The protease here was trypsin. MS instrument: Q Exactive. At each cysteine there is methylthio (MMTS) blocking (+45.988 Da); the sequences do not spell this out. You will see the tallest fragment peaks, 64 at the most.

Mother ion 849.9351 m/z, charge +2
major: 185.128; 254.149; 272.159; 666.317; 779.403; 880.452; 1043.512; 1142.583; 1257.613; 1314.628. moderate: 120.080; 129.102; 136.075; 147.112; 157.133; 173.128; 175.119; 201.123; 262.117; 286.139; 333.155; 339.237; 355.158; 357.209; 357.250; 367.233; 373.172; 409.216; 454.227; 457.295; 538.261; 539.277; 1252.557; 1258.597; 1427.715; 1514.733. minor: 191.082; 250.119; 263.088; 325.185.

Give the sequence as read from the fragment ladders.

The precursor has m/z 849.9351 and charge 2+, which gives a neutral mass of 1697.856 Da.

Reading from the C-terminal end, the y series starts at water plus a proton (19.018):
y1 175.119: +156.101 = R
y3 409.216: +234.097 = perhaps A + Y, or F + S, or H + P (order unknown)
y4 538.261: +129.045 = E
y5 666.317: +128.056 = Q
y6 779.403: +113.086 = L/I
y7 880.452: +101.049 = T
y8 1043.512: +163.060 = Y
y9 1142.583: +99.071 = V
y10 1257.613: +115.030 = D
y11 1314.628: +57.015 = G
y12 1427.715: +113.087 = L/I
y13 1514.733: +87.018 = S
Subtract the last y ion from the whole peptide (MH+): 184.13 = perhaps A + L/I (order unknown)

b ladder (N-terminus first), start = proton (1.007):
b2 185.128: +184.121 = perhaps A + L/I (order unknown)
b3 272.159: +87.031 = S

Together the steps give [184.121 Da]SLGDVYTLQE[234.097 Da]R, with each open stretch written as its mass. Leu and Ile weigh the same, so both are written L.

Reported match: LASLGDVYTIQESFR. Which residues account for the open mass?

The gap of 184.121 is LA, calculated 184.121.
The gap of 234.097 is SF, calculated 234.100.
Peptide mass: 1697.862 Da (calculated).

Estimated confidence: confident
Assigned peaks:
m/z 1043.512: y8
m/z 1314.628: y11
m/z 880.452: y7
m/z 254.149: b3-18
m/z 1142.583: y9
m/z 272.159: b3
m/z 185.128: b2
m/z 1257.613: y10
m/z 666.317: y5
m/z 779.403: y6
m/z 175.119: y1
m/z 136.075: immonium Y
m/z 173.128: internal SL-28
m/z 120.080: immonium F
m/z 538.261: y4
m/z 157.133: a2
m/z 201.123: internal SL
m/z 1514.733: y13
m/z 1427.715: y12
m/z 286.139: internal LGD
m/z 409.216: y3
m/z 373.172: internal SLGD
m/z 539.277: b6-18
m/z 367.233: b4-18